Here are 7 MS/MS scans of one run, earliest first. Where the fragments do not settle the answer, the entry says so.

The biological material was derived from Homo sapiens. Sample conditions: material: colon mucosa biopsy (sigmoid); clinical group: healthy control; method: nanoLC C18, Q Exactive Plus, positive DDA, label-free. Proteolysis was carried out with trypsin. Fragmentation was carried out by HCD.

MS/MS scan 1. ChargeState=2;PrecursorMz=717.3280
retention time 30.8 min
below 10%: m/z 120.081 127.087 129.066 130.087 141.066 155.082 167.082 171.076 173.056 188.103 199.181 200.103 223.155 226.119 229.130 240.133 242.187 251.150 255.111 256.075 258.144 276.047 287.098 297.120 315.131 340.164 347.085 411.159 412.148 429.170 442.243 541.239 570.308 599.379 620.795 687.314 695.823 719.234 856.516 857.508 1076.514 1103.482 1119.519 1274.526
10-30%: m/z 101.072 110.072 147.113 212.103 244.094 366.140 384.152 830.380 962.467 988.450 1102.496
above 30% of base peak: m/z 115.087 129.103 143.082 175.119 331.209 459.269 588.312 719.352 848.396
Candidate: AAGDNR[+0.9840]EMEQGVR
Confidence: 0.99
Matched peaks: y1 at 175.119, y3 at 331.209, y4 at 459.269, y5 at 588.312, y6 at 719.352, y7 at 848.396, y9 at 1119.519, b2 at 143.082, b3 at 200.103, b4 at 315.131, b5 at 429.170, y4-NH3 at 442.243, y7-H2O at 830.380, y8-NH3 at 988.450, y9-NH3 at 1102.496, b4-H2O at 297.120, b5-H2O at 411.159, b5-NH3 at 412.148, a2 at 115.087, AG internal at 129.066, GD internal at 173.056, AGD internal at 244.094, GDN internal at 287.098, imm(Q) at 101.072

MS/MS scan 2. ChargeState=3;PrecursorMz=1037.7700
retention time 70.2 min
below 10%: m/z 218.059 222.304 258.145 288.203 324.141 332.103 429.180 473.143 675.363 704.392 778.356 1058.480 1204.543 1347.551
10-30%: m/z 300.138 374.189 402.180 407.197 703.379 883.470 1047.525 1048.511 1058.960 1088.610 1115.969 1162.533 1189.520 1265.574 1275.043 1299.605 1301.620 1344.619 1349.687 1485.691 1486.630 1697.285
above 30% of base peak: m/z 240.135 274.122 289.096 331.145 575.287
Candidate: LC[+57.0215]GAC[+57.0215]GNFDGDQTNDWHDSQEKPAMEK as its M+1 isotope
Confidence: 0.90
Matched peaks: y3 at 407.197, y5 at 575.287, y6 at 703.379, y9 at 1047.525, y10 at 1162.533, y11 at 1299.605, y12 at 1485.691, y19^2 at 1115.969, y20^2 at 1189.520, y22^2 at 1275.043, b2 at 274.122, b3 at 331.145, b4 at 402.180, y2-H2O at 258.145, a4 at 374.189, C[+57.0215]G internal at 218.059, C[+57.0215]GA internal at 289.096, PAM internal at 300.138, C[+57.0215]GN internal at 332.103, PAME internal at 429.180

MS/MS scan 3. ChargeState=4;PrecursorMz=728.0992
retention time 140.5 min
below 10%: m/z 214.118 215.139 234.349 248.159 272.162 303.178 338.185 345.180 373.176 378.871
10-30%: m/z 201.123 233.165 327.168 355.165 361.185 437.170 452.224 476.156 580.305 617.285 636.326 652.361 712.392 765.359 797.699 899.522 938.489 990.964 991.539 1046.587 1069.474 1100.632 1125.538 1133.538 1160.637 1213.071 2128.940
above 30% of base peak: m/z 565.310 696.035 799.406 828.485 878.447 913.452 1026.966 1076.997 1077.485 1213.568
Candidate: LGN[+0.9840]SIGTLTAHDRDEENTANSFLNYR
Confidence: 0.85
Competing matches: none of these - 0.15
Matched peaks: y2 at 338.185, y3 at 452.224, y4 at 565.310, y5 at 712.392, y6 at 799.406, y7 at 913.452, y16^2 at 990.964, y18^2 at 1076.997, y19^2 at 1133.538, b4 at 373.176, b4-H2O at 355.165, a4 at 345.180, IGT internal at 272.162

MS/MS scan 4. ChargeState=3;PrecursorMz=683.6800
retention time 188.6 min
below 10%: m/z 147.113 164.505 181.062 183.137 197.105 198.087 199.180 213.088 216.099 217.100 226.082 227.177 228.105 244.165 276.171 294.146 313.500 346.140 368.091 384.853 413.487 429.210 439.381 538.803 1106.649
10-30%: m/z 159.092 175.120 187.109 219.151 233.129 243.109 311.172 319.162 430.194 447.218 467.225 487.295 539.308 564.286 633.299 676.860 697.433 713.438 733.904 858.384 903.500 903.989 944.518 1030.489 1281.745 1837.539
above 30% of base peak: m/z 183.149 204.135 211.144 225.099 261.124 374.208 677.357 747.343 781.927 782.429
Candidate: IPYLPITNFNQNWQDGK as its M+1 isotope
Confidence: 0.75
Competing matches: IPYLPITN[+0.9840]FNQNWQDGK - 0.10; none of these - 0.15
Matched peaks for the first candidate: y1 at 147.113, y2 at 204.135, y3 at 319.162, y4 at 447.218, y5 at 633.299, y6 at 747.343, b2 at 211.144, b3 at 374.208, b4 at 487.295, b6 at 697.433, y2-NH3 at 187.109, y4-H2O at 429.210, y4-NH3 at 430.194, a2 at 183.149, imm(W) at 159.092

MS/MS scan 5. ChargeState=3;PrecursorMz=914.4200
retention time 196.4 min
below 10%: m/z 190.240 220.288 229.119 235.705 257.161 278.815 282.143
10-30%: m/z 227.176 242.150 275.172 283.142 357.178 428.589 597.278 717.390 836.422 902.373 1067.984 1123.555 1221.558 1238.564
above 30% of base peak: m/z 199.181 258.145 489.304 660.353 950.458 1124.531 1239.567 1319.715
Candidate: LLEDGEDFNLGDALDSSNSMQ[+0.9840]TIQK
Confidence: 0.85
Competing matches: none of these - 0.15
Matched peaks: y2 at 275.172, y4 at 489.304, y7 at 836.422, y8 at 950.458, y10 at 1124.531, y11 at 1239.567, b2 at 227.176, y2-H2O at 257.161, y2-NH3 at 258.145, y11-H2O at 1221.558, a2 at 199.181, LD internal at 229.119, IQ internal at 242.150, LGDA internal at 357.178

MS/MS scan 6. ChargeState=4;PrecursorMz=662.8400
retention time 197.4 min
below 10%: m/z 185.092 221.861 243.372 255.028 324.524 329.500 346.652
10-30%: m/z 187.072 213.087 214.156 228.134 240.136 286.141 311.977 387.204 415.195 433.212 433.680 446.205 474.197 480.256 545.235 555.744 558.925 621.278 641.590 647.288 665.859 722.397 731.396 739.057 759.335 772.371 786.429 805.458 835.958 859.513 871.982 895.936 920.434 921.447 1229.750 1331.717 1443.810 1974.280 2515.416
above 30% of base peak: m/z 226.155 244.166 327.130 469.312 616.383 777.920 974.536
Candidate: EGVFPDNFAVQINELDKDFPKPK as its M+1 isotope
Confidence: 0.75
Competing matches: EGVFPDN[+0.9840]FAVQINELDKDFPKPK - 0.15
Matched peaks for the first candidate: y2 at 244.166, y4 at 469.312, y5 at 616.383, y7 at 859.513, y8 at 974.536, y11^2 at 665.859, y12 at 1443.810, y12^2 at 722.397, y13^2 at 786.429, y14^2 at 835.958, y19^3 at 739.057, b2 at 187.072, b3 at 286.141, b4 at 433.212, b7 at 759.335, y2-H2O at 226.155, y13-NH3^2 at 777.920, b4-H2O at 415.195, PD-CO internal at 185.092, PD internal at 213.087, VQ internal at 228.134, PDN internal at 327.130, FPDN internal at 474.197, PDNFA internal at 545.235

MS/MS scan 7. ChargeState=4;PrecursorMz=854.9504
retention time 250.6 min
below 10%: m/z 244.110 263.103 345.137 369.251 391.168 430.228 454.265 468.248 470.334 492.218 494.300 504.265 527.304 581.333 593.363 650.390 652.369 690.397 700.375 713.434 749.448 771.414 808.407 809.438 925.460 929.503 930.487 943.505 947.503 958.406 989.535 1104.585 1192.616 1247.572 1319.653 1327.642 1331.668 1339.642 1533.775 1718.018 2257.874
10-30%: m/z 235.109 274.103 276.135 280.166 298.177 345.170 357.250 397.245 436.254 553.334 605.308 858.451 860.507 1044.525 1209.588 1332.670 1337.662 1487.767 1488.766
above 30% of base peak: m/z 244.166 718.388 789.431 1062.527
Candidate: HPQELLASADFQPVPSIVGVNNNEFGWLIPK
Confidence: 0.99
Matched peaks: y2 at 244.166, y3 at 357.250, y4 at 470.334, y6 at 713.434, y7 at 860.507, y8 at 989.535, y11 at 1331.668, y13 at 1487.767, y20^2 at 1104.585, b4 at 492.218, b5 at 605.308, b6 at 718.388, b7 at 789.431, b9 at 947.503, b10 at 1062.527, b11 at 1209.588, b12 at 1337.662, b14 at 1533.775, b3-H2O at 345.170, b6-H2O at 700.375, b7-H2O at 771.414, b8-H2O at 858.451, b8-NH3^2 at 430.228, b10-H2O at 1044.525, b12-H2O at 1319.653, a6 at 690.397, DF-CO internal at 235.109, GW internal at 244.110, DF internal at 263.103, SAD internal at 274.103, FQ internal at 276.135, PSI-H2O internal at 280.166, PSI internal at 298.177, IVGV internal at 369.251, VPSI internal at 397.245, PSIVG internal at 454.265, PQEL internal at 468.248, PVPSI internal at 494.300, FGWL internal at 504.265, PSIVGV internal at 553.334, PQELL internal at 581.333, PVPSIV internal at 593.363, PQELLA internal at 652.369, y11 13C at 1332.670, y13 13C at 1488.766